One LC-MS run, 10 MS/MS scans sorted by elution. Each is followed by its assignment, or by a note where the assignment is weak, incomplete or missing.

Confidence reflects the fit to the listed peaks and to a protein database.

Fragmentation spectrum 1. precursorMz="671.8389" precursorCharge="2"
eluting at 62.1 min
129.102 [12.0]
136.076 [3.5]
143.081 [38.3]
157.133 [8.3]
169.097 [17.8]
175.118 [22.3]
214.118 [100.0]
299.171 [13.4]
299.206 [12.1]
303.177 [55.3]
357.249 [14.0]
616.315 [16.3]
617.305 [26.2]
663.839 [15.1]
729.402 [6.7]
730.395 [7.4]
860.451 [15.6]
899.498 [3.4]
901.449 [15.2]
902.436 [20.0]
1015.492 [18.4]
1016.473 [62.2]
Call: AAALN[Deamidated]GDIAQNQR 65%; alternatively AAALNGDIAQN[Deamidated]QR 30%
Positional isomers that this scan does not fully resolve.
Measured neutral mass: 1341.663 Da
Peak assignments under the best match: b2 143.081 | y1 175.118 | b3 214.118 | y2 303.177 | y5 616.315 | y6 729.402 | y8 901.449 | y9 1016.473

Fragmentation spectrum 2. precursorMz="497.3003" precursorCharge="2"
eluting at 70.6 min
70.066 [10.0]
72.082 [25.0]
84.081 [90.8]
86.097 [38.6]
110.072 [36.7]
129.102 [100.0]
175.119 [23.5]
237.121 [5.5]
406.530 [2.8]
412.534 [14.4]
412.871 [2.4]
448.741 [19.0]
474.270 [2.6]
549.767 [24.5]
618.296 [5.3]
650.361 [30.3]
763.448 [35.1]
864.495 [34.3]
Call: KTIGFATVR selected as M+1 98%
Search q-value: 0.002
Measured neutral mass: 992.586 Da (M+1 peak)
Peak assignments: Imm-V 72.082 | Imm-K-17 84.081 | Imm-L/I 86.097 | y1 175.119 | y6 650.361 | y7 763.448 | y8 864.495

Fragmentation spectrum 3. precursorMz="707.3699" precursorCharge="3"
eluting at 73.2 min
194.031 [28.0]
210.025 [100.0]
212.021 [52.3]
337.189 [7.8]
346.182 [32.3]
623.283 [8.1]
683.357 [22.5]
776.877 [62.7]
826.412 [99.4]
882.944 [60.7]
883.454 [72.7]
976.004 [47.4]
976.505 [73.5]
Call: APSVLVAEKGHQEIQADGNR selected as M+1 90%
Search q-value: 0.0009
Measured neutral mass: 2119.088 Da (M+1 peak)
Peak assignments: b4-18 337.189 | y3 346.182 | y19^3+ 683.357 | y14^2+ 776.877 | y15^2+ 826.412 | y16^2+ 882.944 | y16^2+ M+1 883.454 | y18^2+ 976.004 | y18^2+ M+1 976.505

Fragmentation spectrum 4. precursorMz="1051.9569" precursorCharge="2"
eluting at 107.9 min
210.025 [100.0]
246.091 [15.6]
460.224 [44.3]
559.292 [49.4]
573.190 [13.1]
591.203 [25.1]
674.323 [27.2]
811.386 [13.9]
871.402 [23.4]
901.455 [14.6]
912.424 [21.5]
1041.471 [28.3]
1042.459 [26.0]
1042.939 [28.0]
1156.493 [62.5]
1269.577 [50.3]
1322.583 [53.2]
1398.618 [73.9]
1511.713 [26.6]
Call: NMDTEIELDETHDVGNNR selected as M+1 99%
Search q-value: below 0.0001
Measured neutral mass: 2101.899 Da (M+1 peak)
Peak assignments: b2 246.091 | y4 460.224 | y5 559.292 | b5-18 573.190 | b5 591.203 | y6 674.323 | y7 811.386 | y15^2+ 871.402 | y8 912.424 | y9 1041.471 | precursor-18^2+ 1042.459 | precursor-17^2+ 1042.939 | y10 1156.493 | y11 1269.577 | y12 1398.618 | y13 1511.713

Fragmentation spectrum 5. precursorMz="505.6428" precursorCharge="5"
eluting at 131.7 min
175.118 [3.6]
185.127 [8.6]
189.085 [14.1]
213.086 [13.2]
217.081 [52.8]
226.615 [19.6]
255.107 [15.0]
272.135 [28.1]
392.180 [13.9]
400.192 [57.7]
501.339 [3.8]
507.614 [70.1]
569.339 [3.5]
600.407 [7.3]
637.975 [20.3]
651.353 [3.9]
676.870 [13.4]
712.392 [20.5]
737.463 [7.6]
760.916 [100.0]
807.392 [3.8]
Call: DRQPDDEEREDSWQHVVALAK selected as M+1 90%
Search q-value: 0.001
Measured neutral mass: 2523.178 Da (M+1 peak)
Peak assignments: internal AL 185.127 | internal PD 213.086 | b2-17 255.107 | b2 272.135 | b3 400.192 | y5 501.339 | y6 600.407 | y16^3+ 637.975 | y7 737.463

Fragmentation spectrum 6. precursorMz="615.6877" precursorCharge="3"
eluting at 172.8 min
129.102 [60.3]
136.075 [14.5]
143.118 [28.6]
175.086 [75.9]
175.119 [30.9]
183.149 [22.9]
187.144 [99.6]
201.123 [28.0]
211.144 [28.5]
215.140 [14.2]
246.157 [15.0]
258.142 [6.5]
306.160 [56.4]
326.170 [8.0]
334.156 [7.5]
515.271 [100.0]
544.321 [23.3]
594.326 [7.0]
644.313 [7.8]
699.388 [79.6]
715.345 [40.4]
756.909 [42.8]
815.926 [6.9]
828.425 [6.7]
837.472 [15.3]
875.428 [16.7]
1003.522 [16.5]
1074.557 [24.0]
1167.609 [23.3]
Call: AVPPAKLPLELAEPGWR selected as M+1 90%
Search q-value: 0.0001
Measured neutral mass: 1844.041 Da (M+1 peak)
Peak assignments: a2 143.118 | y1 175.119 | y4^2+ 258.142 | y4 515.271 | y5 644.313 | y6 715.345 | y7 828.425 | y15^2+ 837.472 | y10 1167.609

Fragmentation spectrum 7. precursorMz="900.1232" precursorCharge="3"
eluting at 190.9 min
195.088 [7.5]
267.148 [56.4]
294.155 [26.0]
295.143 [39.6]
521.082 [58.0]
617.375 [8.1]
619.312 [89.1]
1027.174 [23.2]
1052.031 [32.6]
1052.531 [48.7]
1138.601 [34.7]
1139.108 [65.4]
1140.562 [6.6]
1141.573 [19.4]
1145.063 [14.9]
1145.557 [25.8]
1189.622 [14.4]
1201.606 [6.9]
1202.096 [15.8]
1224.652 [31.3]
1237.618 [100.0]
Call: FFIDAPLSLGEHDLPEAQAHYIGR selected as M+2 60%
Measured neutral mass: 2697.348 Da (M+2 peak)
Peak assignments: a2 267.148 | b2 295.143 | y11-17^2+ 619.312 | y19^2+ 1052.031 | y19^2+ M+1 1052.531 | y10 1141.573 | y21^2+ 1145.063 | y21^2+ M+1 1145.557 | y22^2+ 1201.606 | y11-17 1237.618

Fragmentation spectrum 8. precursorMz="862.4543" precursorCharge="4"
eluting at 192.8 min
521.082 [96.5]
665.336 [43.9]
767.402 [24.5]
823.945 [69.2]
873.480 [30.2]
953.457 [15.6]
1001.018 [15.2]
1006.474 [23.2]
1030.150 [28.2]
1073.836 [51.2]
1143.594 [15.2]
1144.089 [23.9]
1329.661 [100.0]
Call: TAVIKDGELHVQAGGGIVADSVPALEWEETINK 60%
Measured neutral mass: 3445.788 Da
Peak assignments: y11^2+ 665.336 | b16^2+ 767.402 | b17^2+ 823.945 | b18^2+ 873.480 | b21-18^2+ 1001.018 | b24^2+ 1143.594 | b24^2+ M+1 1144.089 | y11 1329.661

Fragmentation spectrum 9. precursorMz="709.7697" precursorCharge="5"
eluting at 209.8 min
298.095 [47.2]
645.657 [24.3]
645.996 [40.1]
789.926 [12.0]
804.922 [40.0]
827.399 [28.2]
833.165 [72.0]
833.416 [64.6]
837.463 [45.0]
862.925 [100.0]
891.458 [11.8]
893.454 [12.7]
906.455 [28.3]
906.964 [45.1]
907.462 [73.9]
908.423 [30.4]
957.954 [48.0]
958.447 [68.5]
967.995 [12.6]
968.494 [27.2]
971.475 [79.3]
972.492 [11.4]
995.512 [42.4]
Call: C[Carbamidomethyl]HSQALTIKLNKDVPIADIEGMISQHNPWVK selected as M+2 30%; alternatively C[Carbamidomethyl]HSQALTIKLNKDVPLADIEGMISQHNPWVK selected as M+2 30%
These differ only by I and L, which have the same mass.
Measured neutral mass: 3543.812 Da (M+2 peak)
Peak assignments under the best match: b2 298.095 | y17^3+ 645.657 | y17^3+ M+1 645.996 | b14^2+ 804.922 | y14^2+ 827.399 | y15^2+ 862.925 | y7-17 891.458 | y17^2+ 967.995 | y17^2+ M+1 968.494 | y8 995.512

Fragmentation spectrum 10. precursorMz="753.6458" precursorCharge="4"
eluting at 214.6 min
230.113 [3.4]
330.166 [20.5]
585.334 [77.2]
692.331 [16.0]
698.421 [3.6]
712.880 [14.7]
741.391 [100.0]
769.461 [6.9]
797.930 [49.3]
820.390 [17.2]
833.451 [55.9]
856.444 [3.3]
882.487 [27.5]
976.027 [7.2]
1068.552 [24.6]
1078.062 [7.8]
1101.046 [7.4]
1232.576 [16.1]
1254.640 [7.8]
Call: SLEGLENIGFDGLAIGGLSVGEPKHEMIK selected as M+1 90%
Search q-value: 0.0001
Measured neutral mass: 3010.554 Da (M+1 peak)
Peak assignments: b3 330.166 | y13^2+ 712.880 | y14^2+ 741.391 | y15^2+ 797.930 | y16^2+ 833.451 | b8 856.444 | y7 882.487 | y19^2+ 976.027 | y9 1068.552 | y21^2+ 1078.062 | b12 1232.576 | y11 1254.640

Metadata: Species sampled: Pseudomonas putida KT2440. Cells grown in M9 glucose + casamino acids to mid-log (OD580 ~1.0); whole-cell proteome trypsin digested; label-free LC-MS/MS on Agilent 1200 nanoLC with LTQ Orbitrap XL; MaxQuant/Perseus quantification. Experimental condition: strain: PaW85 (KT2440 isogenic); material: whole cells; genotype: wild type; medium: M9 glucose + casamino acids; time: mid-log phase. Proteins were proteolysed with trypsin. These spectra were measured on LTQ Orbitrap XL.